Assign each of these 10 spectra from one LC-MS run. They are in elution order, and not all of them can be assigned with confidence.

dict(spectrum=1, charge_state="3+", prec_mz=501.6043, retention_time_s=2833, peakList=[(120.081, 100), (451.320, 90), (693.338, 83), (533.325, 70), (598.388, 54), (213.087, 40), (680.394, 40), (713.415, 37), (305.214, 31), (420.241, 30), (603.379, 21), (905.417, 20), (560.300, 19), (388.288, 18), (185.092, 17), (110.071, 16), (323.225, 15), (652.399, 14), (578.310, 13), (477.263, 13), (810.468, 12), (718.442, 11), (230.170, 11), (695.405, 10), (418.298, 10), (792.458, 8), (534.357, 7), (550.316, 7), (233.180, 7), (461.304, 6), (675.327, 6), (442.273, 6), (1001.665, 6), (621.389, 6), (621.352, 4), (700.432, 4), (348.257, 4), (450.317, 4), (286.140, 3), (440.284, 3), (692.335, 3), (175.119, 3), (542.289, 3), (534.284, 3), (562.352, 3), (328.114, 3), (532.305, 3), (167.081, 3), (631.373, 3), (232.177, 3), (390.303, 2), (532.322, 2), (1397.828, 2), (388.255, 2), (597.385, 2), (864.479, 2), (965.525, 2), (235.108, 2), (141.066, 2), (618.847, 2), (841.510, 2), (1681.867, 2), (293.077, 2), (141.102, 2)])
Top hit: [TMTpro]-N[Deamidated]GTDPDFK[TMTpro]
How sure: 99%
Other possibilities: nothing close
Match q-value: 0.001
Fragment annotation: {"120.081": "imm F", "451.320": "y(1)", "693.338": "b(4)", "598.388": "y(2)", "213.087": "DP internal", "713.415": "y(3)", "305.214": "cleaved tag", "420.241": "b(1)", "905.417": "b(6)", "560.300": "b(3)-H2O", "185.092": "DP-CO internal", "578.310": "b(3)", "477.263": "b(2)", "810.468": "y(4)", "695.405": "y(3)-H2O", "792.458": "y(4)-H2O", "550.316": "a(3)", "675.327": "b(4)-H2O", "542.289": "y(7)(2+)", "328.114": "DPD internal"}

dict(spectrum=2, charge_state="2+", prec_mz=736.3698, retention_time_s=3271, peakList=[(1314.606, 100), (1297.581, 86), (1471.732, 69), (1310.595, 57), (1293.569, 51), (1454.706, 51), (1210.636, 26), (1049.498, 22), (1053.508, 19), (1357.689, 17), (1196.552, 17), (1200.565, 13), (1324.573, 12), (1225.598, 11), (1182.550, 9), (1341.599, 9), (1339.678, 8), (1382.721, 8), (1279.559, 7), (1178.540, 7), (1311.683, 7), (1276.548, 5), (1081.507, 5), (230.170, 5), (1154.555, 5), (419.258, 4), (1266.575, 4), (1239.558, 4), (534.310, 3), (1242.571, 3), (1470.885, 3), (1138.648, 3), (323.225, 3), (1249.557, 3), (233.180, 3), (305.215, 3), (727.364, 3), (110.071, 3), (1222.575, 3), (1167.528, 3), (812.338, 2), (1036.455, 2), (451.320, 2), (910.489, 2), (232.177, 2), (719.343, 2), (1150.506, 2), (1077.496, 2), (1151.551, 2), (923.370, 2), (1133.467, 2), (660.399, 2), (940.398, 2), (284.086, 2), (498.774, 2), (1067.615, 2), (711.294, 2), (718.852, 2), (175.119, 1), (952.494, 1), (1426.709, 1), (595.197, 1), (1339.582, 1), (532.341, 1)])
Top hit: [TMTpro]-NLQTVNVDEN with a sodium ion in place of a proton (+21.982 Da) (unlocalised)
How sure: 40%
Other possibilities: nothing close
Fragment annotation: {"1471.732": "precursor", "1210.636": "b(8)", "1339.678": "b(9)", "1311.683": "a(9)", "419.258": "b(1)", "305.215": "cleaved tag", "727.364": "precursor-H2O(2+)", "812.338": "y(7)", "1036.455": "y(9)-NH3", "923.370": "y(8)-NH3", "660.399": "b(3)", "940.398": "y(8)", "711.294": "y(6)", "595.197": "y(5)-NH3", "532.341": "b(2)"}

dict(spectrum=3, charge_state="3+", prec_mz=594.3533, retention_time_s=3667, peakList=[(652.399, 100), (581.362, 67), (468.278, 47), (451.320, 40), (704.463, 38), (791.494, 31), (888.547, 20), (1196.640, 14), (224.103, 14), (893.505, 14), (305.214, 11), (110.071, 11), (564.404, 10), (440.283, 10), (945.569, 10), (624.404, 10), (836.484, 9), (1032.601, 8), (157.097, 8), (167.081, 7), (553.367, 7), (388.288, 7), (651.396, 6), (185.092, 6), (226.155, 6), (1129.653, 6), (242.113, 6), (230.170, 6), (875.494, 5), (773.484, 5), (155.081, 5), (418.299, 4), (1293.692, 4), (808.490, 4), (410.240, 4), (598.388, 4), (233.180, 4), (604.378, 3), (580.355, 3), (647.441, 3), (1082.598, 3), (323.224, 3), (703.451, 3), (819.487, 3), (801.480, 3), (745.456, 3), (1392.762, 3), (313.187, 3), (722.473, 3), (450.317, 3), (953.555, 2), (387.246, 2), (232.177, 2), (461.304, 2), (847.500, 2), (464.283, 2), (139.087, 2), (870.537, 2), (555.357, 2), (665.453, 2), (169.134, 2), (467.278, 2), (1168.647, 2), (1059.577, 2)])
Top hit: [TMTpro]-YLAPSGPS[Dehydrated]GTLK[TMTpro]
How sure: 75%
Other possibilities: [TMTpro]-YLAPSGPSGT[Dehydrated]LK[TMTpro], 15%
From protein: Fascin (Fscn1, P85845)
Fragment annotation for the leading candidate: {"652.399": "b(3)", "581.362": "b(2)", "468.278": "b(1)", "451.320": "y(1)", "704.463": "y(4)-H2O", "791.494": "y(5)", "888.547": "y(6)", "224.103": "GPS[Dehydrated] internal", "893.505": "b(6)", "305.214": "cleaved tag", "564.404": "y(2)", "440.283": "a(1)", "945.569": "y(7)", "624.404": "a(3)", "836.484": "b(5)", "1032.601": "y(8)", "157.097": "PS-CO internal", "167.081": "PS[Dehydrated] internal", "553.367": "a(2)", "185.092": "PS internal", "1129.653": "y(9)", "242.113": "PSG internal", "875.494": "b(6)-H2O", "773.484": "y(5)-H2O", "155.081": "GP internal", "808.490": "a(5)", "647.441": "y(3)-H2O", "722.473": "y(4)", "387.246": "y(5)-H2O(2+)", "464.283": "y(7)-H2O(2+)", "139.087": "PS[Dehydrated]-CO internal", "870.537": "y(6)-H2O", "665.453": "y(3)", "1059.577": "b(8)"}

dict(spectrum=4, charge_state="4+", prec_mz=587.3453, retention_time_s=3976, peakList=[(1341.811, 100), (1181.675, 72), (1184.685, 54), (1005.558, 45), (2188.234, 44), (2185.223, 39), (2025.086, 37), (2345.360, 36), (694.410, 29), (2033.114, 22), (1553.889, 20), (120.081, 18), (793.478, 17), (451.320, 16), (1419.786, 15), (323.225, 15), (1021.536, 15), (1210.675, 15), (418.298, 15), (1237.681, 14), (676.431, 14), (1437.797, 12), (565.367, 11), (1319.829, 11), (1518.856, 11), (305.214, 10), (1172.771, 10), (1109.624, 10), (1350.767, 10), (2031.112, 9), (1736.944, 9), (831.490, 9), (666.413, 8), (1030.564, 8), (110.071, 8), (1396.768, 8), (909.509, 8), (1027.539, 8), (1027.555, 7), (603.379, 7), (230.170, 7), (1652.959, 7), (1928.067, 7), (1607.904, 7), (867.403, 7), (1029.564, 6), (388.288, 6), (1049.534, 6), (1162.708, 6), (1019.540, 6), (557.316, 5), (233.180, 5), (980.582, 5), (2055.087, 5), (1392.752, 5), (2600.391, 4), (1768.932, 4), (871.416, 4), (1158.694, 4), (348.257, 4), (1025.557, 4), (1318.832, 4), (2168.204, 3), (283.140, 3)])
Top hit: [TMTpro]-LFEVPDPNK[TMTpro]PQK[TMTpro] with a sodium ion in place of a proton (+21.982 Da) (unlocalised)
How sure: 90%
Other possibilities: nothing close
From protein: IQ motif and SEC7 domain-containing protein 1 (Iqsec1, A0A0G2JUG7)
Fragment annotation: {"694.410": "b(3)", "1553.889": "y(8)", "120.081": "imm F", "793.478": "b(4)", "451.320": "y(1)", "418.298": "b(1)", "676.431": "y(3)", "565.367": "b(2)", "1319.829": "y(6)", "305.214": "cleaved tag", "666.413": "a(3)", "1027.539": "b(6)", "603.379": "y(5)-NH3(2+)", "1652.959": "y(9)"}

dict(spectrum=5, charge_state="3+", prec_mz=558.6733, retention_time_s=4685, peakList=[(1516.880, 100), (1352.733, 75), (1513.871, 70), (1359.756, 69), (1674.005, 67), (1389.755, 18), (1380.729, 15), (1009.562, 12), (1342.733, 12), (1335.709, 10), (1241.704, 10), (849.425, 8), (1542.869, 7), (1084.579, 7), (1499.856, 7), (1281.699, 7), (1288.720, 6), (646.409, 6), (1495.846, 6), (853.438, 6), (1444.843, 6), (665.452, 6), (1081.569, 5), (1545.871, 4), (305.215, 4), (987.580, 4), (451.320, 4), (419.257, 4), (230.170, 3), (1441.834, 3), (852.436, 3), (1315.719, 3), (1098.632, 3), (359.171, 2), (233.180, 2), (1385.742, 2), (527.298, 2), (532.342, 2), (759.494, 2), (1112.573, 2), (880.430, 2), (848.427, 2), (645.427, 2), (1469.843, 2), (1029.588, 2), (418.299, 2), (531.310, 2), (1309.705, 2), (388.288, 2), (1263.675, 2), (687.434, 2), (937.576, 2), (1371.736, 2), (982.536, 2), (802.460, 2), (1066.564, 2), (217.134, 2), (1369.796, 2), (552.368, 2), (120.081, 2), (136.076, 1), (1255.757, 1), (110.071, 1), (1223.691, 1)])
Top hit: [TMTpro]-NLLQVDLTK[TMTpro] plus a sodium ion in place of a proton (+21.982 Da), site not determined
How sure: 40%
Other possibilities: nothing close
Fragment annotation: {"1674.005": "precursor", "1009.562": "b(6)", "665.452": "y(3)", "305.215": "cleaved tag", "451.320": "y(1)", "419.257": "b(1)", "532.342": "b(2)", "645.427": "b(3)", "1029.588": "y(6)", "802.460": "y(4)", "552.368": "y(2)", "1255.757": "y(8)", "1223.691": "b(8)"}

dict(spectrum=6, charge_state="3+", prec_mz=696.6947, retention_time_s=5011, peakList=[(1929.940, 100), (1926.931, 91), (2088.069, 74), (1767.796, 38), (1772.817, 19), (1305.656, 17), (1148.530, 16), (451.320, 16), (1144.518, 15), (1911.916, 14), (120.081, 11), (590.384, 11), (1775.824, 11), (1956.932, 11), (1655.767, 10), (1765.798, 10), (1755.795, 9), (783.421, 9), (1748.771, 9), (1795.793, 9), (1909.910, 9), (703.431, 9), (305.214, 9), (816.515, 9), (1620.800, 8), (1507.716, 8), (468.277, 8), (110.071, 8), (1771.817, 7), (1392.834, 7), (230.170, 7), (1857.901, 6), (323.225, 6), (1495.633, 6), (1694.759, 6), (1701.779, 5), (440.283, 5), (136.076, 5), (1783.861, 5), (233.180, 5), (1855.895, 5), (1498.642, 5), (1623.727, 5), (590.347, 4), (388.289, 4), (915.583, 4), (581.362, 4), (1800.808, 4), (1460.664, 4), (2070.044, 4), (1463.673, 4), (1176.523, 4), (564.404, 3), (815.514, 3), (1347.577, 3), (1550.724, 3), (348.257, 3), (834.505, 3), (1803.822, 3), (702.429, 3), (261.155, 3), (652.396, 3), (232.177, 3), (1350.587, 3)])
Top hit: no reliable match

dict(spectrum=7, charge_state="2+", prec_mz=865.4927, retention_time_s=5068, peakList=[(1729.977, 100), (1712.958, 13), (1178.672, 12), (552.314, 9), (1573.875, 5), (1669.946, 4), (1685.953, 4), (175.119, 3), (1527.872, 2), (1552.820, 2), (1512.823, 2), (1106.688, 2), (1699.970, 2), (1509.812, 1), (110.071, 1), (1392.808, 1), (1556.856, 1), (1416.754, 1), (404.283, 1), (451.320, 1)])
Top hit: [TMTpro]-VALIGSPVDLTYR + a sodium ion in place of a proton (+21.982 Da) (site open)
How sure: 40%
Other possibilities: nothing close
Fragment annotation: {"1729.977": "precursor", "1178.672": "b(9)", "552.314": "y(4)", "175.119": "y(1)", "1392.808": "b(11)", "404.283": "b(1)"}

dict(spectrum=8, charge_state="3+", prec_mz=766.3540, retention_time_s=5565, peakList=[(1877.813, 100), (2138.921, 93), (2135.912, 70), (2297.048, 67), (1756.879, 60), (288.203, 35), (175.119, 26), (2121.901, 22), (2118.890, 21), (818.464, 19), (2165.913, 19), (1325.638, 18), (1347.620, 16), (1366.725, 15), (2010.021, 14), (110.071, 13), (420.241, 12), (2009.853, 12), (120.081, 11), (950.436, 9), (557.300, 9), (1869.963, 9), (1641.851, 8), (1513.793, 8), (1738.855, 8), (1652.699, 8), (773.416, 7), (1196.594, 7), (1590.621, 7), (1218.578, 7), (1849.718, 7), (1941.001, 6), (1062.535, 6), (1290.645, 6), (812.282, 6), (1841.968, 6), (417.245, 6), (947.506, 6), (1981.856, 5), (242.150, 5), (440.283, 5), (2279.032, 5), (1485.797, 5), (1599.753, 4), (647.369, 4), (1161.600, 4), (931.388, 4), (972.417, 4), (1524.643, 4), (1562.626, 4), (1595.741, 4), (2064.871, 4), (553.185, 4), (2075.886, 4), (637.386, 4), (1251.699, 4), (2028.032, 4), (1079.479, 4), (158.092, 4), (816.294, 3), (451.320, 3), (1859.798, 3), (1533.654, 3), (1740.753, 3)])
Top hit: [TMTpro]-DHFMDEFFEQVEEIR, carrying a sodium ion in place of a proton (+21.982 Da) at an undetermined site
How sure: 90%
Other possibilities: nothing close
From protein: Syntaxin-1B (Stx1b, P61265)
Fragment annotation: {"1877.813": "y(14)", "2297.048": "precursor", "288.203": "y(2)", "175.119": "y(1)", "1347.620": "y(10)", "110.071": "imm H", "420.241": "b(1)", "2009.853": "b(13)", "120.081": "imm F", "950.436": "b(5)", "557.300": "b(2)", "1652.699": "b(10)", "773.416": "y(6)", "1196.594": "y(9)", "417.245": "y(3)", "1981.856": "a(13)", "1524.643": "b(9)", "158.092": "y(1)-NH3", "1859.798": "y(14)-H2O", "1740.753": "y(13)"}

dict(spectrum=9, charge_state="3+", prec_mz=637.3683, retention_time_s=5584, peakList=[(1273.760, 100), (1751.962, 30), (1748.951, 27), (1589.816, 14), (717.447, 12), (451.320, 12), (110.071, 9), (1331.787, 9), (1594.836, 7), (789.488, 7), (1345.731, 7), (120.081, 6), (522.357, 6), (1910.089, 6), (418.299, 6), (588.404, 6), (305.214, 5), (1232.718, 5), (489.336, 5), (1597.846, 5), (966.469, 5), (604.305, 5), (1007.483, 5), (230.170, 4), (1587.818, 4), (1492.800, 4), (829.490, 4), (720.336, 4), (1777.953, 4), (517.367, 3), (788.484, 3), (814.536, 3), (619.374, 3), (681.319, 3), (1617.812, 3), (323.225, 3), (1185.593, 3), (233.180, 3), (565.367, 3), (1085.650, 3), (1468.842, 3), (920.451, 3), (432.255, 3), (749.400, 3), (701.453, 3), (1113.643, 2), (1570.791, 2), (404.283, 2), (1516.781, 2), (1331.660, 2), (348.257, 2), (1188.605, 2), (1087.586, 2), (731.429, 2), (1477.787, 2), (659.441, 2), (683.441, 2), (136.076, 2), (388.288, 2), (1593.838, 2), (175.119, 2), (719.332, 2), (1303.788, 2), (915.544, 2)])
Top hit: unidentified

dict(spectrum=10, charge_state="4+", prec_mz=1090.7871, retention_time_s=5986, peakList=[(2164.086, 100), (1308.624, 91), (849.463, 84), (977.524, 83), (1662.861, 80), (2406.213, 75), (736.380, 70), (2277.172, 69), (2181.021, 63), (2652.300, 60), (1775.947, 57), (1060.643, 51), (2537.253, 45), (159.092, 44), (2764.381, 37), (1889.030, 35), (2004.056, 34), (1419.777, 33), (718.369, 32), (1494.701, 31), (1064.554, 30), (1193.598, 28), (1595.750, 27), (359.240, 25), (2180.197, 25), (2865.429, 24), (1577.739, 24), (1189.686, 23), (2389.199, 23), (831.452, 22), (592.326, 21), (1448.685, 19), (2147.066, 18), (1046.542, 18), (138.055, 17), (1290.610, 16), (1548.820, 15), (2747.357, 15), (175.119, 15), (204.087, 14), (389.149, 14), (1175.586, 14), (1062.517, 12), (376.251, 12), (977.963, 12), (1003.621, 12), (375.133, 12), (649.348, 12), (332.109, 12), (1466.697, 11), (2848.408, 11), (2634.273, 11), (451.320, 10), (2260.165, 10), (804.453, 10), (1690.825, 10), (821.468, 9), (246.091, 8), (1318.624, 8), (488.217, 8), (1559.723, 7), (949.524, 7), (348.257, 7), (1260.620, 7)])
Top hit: [TMTpro]-ATDGSLQSEDWTLNMEIC[Carbamidomethyl]DIINETEEGPK[TMTpro]DAIR via the M+1 peak
How sure: 98%
Other possibilities: nothing close
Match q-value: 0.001 | From protein: Target of myb1 like 2 membrane trafficking protein (Tom1l2, A0A8I5ZP70)
Fragment annotation: {"2164.086": "y(16)", "1308.624": "b(10)", "849.463": "b(6)", "977.524": "b(7)", "1662.861": "y(12)", "2406.213": "y(18)", "736.380": "b(5)", "2277.172": "y(17)", "1775.947": "y(13)", "1060.643": "y(7)", "2537.253": "y(19)", "159.092": "imm W", "2764.381": "y(21)", "1889.030": "y(14)", "2004.056": "y(15)", "1419.777": "y(10)", "718.369": "b(5)-H2O", "1494.701": "b(11)", "1064.554": "b(8)", "1193.598": "b(9)", "1595.750": "b(12)", "359.240": "y(3)", "2865.429": "y(22)", "1577.739": "b(12)-H2O", "1189.686": "y(8)", "2389.199": "y(18)-NH3", "831.452": "b(6)-H2O", "592.326": "b(3)", "2147.066": "y(16)-NH3", "1046.542": "b(8)-H2O", "1290.610": "b(10)-H2O", "1548.820": "y(11)", "2747.357": "y(21)-NH3", "175.119": "y(1)", "389.149": "IC[Carbamidomethyl]D internal", "1175.586": "b(9)-H2O", "376.251": "b(1)", "1003.621": "y(6)", "375.133": "NME internal", "649.348": "b(4)", "332.109": "SED internal", "2848.408": "y(22)-NH3", "2634.273": "y(20)-NH3", "1690.825": "b(13)-H2O", "821.468": "a(6)", "246.091": "NM internal", "488.217": "LNME internal", "949.524": "a(7)", "348.257": "a(1)", "1260.620": "y(19)-NH3(2+)"}

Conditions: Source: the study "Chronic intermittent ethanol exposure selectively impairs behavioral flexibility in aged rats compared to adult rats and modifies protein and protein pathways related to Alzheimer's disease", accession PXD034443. The specimen is from Rattus norvegicus. Cleavage enzyme: trypsin. MS instrument: Q Exactive HF.